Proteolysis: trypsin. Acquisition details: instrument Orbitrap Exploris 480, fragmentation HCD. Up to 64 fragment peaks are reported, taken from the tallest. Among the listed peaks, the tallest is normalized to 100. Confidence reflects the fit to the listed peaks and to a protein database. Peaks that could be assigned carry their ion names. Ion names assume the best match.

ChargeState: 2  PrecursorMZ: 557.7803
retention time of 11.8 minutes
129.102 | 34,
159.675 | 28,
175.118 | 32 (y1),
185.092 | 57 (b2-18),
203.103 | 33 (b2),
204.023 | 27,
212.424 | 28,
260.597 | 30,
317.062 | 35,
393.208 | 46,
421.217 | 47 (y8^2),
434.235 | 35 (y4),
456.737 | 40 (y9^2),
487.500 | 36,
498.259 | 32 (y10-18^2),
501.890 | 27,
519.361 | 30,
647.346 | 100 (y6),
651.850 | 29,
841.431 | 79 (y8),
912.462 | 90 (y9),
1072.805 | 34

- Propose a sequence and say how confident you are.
  TTAGHNVTTGR - 0.98

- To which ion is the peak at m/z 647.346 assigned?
  You are looking at y6 at m/z 647.346, which corresponds to the last 6 residues (NVTTGR), charge 1+.